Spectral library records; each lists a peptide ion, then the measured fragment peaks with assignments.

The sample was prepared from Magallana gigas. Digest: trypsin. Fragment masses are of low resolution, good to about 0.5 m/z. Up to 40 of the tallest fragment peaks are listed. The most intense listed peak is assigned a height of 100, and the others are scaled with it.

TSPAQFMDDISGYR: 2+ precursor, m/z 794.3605
-----
#1 311.23;3
#2 423.33;4
#3 482.28;4 [y4]
#4 552.29;8 [y9 2+]
#5 595.20;4 [y5]
#6 596.23;3
#7 665.35;4
#8 691.58;4
#9 692.57;4
#10 700.58;100 [y12 2+]
#11 701.50;16
#12 710.25;4 [y6]
#13 759.50;7
#14 760.10;3
#15 763.25;6 [b7]
#16 764.13;5
#17 765.52;5
#18 766.53;3
#19 776.64;5
#20 777.41;5
#21 785.65;16 [parent-H2O 2+]
#22 786.38;5
#23 812.41;5
#24 825.37;5 [y7]
#25 900.81;3
#26 914.43;7
#27 915.40;3
#28 956.40;8 [y8]
#29 957.52;5 [y8 isotope]
#30 987.13;3
#31 1028.47;6
#32 1037.45;3
#33 1103.46;8 [y9]
#34 1104.45;6 [y9 isotope]
#35 1166.45;3
#36 1188.47;6
#37 1190.64;10
#38 1191.66;7
#39 1277.67;3
#40 1289.57;4
-----
Confidence: almost certain

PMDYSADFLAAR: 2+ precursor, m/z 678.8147
-----
#1 344.17;28 [b3]
#2 479.24;20 [a4]
#3 507.18;22 [b4]
#4 541.44;23
#5 557.41;22
#6 577.37;30 [y5]
#7 578.49;14 [y5 isotope]
#8 612.24;17
#9 644.07;13
#10 652.53;14
#11 657.60;12
#12 661.35;29
#13 666.91;24
#14 667.55;24
#15 670.02;62 [parent-H2O 2+]
#16 670.98;17
#17 692.40;23 [y6]
#18 693.41;13 [y6 isotope]
#19 703.48;23
#20 738.76;16
#21 746.62;35
#22 763.43;39 [y7]
#23 764.42;14 [y7 isotope]
#24 780.17;16 [b7]
#25 784.20;23
#26 784.90;12
#27 810.13;13
#28 815.29;30
#29 822.35;100
#30 850.44;65 [y8]
#31 851.48;27 [y8 isotope]
#32 852.56;12
#33 862.10;17
#34 875.69;19
#35 911.70;46
#36 912.51;18
#37 1013.49;29 [y9]
#38 1014.45;16 [y9 isotope]
#39 1128.52;68 [y10]
#40 1129.52;40 [y10 isotope]
-----
Confidence: almost certain

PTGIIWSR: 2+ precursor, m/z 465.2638
-----
#1 171.09;11 [a2]
#2 199.09;20 [b2]
#3 217.13;12
#4 245.19;8 [y2-NH3]
#5 249.23;13
#6 256.18;8 [b3]
#7 262.18;9 [y2]
#8 277.24;8
#9 341.27;33
#10 369.31;31 [b4]
#11 399.93;7
#12 434.35;7
#13 438.61;14
#14 447.37;8
#15 448.27;45 [y3]
#16 449.31;12 [y3 isotope]
#17 456.07;51 [parent-H2O 2+]
#18 456.86;32
#19 458.51;12
#20 482.31;14 [b5]
#21 509.82;8
#22 522.53;36
#23 528.37;10
#24 552.36;8
#25 557.69;22
#26 558.29;18
#27 558.95;10
#28 561.31;76 [y4]
#29 562.34;17 [y4 isotope]
#30 566.01;32
#31 590.52;9
#32 683.32;32
#33 684.32;31
#34 685.31;9
#35 731.43;100 [y6]
#36 732.40;39 [y6 isotope]
#37 832.46;30 [y7]
#38 833.48;15 [y7 isotope]
#39 842.45;21
#40 843.43;11
-----
Confidence: almost certain

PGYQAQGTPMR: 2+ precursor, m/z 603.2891
-----
#1 291.22;8
#2 304.24;8
#3 318.23;8 [b3]
#4 403.29;37 [y3]
#5 404.31;11 [y3 isotope]
#6 446.24;16 [b4]
#7 479.52;8
#8 488.14;58
#9 488.93;31
#10 502.86;37
#11 504.12;14 [y4]
#12 505.26;11
#13 506.32;9
#14 517.25;15 [b5]
#15 537.41;12
#16 545.95;50
#17 546.86;20
#18 561.24;41 [y5]
#19 562.40;13 [y5 isotope]
#20 571.45;8
#21 584.54;17
#22 585.38;27
#23 586.33;17
#24 593.61;79
#25 594.46;100 [parent-H2O 2+]
#26 595.32;14
#27 618.35;10
#28 619.32;18
#29 645.29;11 [b6]
#30 689.35;34 [y6]
#31 690.31;9 [y6 isotope]
#32 747.38;19
#33 748.36;8
#34 760.38;43 [y7]
#35 761.40;13 [y7 isotope]
#36 785.37;12 [b8-H2O]
#37 803.25;9 [b8]
#38 876.35;20
#39 877.33;9
#40 888.39;18 [y8]
-----
Confidence: almost certain